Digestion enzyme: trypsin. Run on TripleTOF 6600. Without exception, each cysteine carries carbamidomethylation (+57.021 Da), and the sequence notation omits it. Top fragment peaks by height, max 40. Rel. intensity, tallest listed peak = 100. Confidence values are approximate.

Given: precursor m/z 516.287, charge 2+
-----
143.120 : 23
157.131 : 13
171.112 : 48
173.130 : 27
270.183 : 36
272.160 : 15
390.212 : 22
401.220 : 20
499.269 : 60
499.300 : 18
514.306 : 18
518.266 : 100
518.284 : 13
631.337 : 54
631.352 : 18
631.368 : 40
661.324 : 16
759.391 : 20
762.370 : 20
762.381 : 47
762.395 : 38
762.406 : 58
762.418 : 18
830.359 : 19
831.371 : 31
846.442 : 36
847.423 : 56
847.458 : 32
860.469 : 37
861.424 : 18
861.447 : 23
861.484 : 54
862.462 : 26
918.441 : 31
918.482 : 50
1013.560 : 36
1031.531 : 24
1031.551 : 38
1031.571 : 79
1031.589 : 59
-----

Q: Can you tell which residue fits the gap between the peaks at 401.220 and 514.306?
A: The spacing comes out at 113.086. That corresponds to leucine or isoleucine (L/I), residue mass 113.084.

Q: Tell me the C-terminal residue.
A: Residue: arginine (R).

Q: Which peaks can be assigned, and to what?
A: y(3) +NTR = 390.212; y(4) +Q = 518.266; y(5) +I = 631.352; y(6) +M = 762.395; y(7) +V = 861.447; y(8) +G = 918.482; b(2) +LG = 171.112; b(3) +V = 270.183; b(4) +M = 401.220; b(5) +I = 514.306; a(2) = 143.120; precursor = 1031.571

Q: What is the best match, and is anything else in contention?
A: LGVMIQNTR
Probability correct: 99%
Alternatives: none